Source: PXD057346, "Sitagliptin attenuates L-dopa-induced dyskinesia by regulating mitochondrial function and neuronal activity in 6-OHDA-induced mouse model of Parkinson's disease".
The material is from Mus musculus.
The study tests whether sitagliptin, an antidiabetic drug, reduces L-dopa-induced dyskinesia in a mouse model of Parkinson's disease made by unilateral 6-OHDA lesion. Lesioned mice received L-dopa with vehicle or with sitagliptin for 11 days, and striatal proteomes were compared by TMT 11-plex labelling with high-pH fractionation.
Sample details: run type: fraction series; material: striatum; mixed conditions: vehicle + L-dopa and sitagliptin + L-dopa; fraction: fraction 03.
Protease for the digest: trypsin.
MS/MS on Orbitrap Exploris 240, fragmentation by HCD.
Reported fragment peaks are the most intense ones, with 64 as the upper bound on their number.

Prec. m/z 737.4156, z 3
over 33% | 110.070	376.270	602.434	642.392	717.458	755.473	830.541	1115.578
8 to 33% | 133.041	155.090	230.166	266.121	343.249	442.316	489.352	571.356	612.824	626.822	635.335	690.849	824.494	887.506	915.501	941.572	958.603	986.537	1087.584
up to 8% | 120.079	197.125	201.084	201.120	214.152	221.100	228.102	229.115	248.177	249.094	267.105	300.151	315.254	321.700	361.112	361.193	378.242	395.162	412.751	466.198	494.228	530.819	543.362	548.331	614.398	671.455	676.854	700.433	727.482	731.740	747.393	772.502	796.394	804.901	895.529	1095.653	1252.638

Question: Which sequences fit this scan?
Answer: [TMT6plex]-LVEALC[Carbamidomethyl]AEHQIN[Deamidated]LIK[TMT6plex]
ID confidence: almost certain

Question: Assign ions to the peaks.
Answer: 110.070 [Imm-H] | 133.041 [Imm-C(cam)] | 201.084 [int. EA] | 201.120 [int. VE-CO] | 229.115 [int. VE] | 230.166 [tag ion] | 249.094 [int. EH-H2O] | 266.121 [int. HQ] | 267.105 [int. EH] | 300.151 [int. VEA] | 315.254 [a1] | 343.249 [b1] | 361.112 [int. C[Carbamidomethyl]AE] | 376.270 [y1] | 395.162 [int. EHQ] | 442.316 [b2] | 466.198 [int. AEHQ] | 489.352 [y2] | 494.228 [int. HQIN[Deamidated]] | 543.362 [a3] | 548.331 [y7++] | 571.356 [b3] | 602.434 [y3] | 614.398 [a4] | 626.822 [b9++] | 642.392 [b4] | 690.849 [b10++] | 700.433 [y4-NH3] | 717.458 [y4] | 727.482 [a5] | 731.740 [prec-NH3+++] | 747.393 [b11++] | 755.473 [b5] | 796.394 [b12-NH3++] | 804.901 [b12++] | 830.541 [y5] | 887.506 [a6] | 915.501 [b6] | 941.572 [y6-NH3] | 958.603 [y6] | 986.537 [b7] | 1087.584 [a8] | 1095.653 [y7] | 1115.578 [b8] | 1252.638 [b9]